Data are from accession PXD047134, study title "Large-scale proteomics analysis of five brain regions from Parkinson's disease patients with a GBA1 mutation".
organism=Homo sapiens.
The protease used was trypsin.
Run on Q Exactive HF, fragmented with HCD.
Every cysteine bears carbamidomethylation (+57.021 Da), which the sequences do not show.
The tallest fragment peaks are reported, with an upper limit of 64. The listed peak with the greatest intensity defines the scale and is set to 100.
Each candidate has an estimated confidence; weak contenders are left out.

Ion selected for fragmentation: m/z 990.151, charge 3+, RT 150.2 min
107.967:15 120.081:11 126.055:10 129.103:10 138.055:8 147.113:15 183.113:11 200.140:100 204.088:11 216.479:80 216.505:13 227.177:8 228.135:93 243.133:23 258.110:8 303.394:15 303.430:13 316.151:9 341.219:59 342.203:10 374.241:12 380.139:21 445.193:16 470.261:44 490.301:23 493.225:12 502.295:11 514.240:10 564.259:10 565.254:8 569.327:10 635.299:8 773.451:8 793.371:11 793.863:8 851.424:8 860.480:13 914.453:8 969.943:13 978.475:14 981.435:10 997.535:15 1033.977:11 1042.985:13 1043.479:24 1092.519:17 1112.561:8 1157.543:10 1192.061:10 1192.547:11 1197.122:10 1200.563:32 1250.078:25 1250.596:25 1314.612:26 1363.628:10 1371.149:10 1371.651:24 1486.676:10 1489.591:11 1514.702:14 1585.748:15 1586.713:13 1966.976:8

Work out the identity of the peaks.
200.14: a2
228.14: b2
341.22: b3
470.26: b4
1200.56: y21(2+)
1314.61: y23(2+)
1250.08: y22(2+)
1043.48: y18(2+)+i
1371.65: y24(2+)+i
243.13: internal LE
1092.52: y19(2+)
445.19: internal EVSE
147.11: y1
1585.75: y14
997.54: y9
978.48: y17(2+)
1514.70: y13
1042.99: y18(2+)
860.48: y8
969.94: y17-NH3(2+)
374.24: y3
793.37: y14(2+)
502.30: y4
1033.98: y18-H2O(2+)
129.10: y1-H2O
569.33: b5
1192.06: y21-NH3(2+)
1371.15: y24(2+)
342.20: internal LEV
316.15: internal EVS
914.45: y16(2+)
227.18: internal LL
1112.56: y10
258.11: internal EQ
773.45: y7

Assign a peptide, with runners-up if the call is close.
NLLEVSEVEQELACQNDHSSALQNIK (confidence 99%)

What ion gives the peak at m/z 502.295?
m/z 502.295 is identified as y4, representing the last 4 residues (QNIK), charge 1+.

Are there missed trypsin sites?
No, none.